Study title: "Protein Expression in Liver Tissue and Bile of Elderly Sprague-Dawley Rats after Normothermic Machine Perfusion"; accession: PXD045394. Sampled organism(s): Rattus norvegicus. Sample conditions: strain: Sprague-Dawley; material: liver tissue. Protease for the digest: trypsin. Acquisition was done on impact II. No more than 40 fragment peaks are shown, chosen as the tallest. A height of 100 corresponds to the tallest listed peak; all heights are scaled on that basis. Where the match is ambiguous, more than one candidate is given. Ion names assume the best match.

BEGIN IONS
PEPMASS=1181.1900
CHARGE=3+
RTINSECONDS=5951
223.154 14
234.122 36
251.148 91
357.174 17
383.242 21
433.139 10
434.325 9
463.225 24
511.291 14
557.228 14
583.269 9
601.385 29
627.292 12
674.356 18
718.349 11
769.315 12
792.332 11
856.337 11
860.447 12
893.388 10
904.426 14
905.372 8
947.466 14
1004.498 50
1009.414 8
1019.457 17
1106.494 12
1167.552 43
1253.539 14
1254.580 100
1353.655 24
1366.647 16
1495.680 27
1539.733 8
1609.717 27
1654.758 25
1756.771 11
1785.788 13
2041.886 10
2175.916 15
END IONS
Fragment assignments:
m/z 383.242: y3
m/z 511.291: y4
m/z 674.356: y5
m/z 860.447: y6
m/z 947.466: y7
m/z 1004.498: y8
m/z 1167.552: y9
m/z 1254.580: y10
m/z 1353.655: y11
m/z 1539.733: y13
m/z 1654.758: y14
m/z 1785.788: y15
m/z 893.388: y15^2+
m/z 2175.916: y18
m/z 251.148: b2
m/z 463.225: b4
m/z 718.349: b7
m/z 904.426: b8
m/z 1019.457: b9
m/z 1106.494: b10
m/z 1253.539: b11
m/z 627.292: b11^2+
m/z 1366.647: b12
m/z 1495.680: b13
m/z 1609.717: b14
m/z 1756.771: b15
m/z 2041.886: b18-H2O
m/z 223.154: a2
m/z 357.174: internal-LEN
m/z 433.139: internal-MDGE
Plausible peptides:
  LHPDPGTWDSFLENFMDGEVSYGSWYQHVK: very high, 99%
Elemental formula: C163H221N39O49S
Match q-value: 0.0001
Protein match: Sulfotransferase 1A1 (Sult1a1, P17988)
Location: 144-173
Taxon: Rattus norvegicus
Precursor neutral mass: 3540.548 Da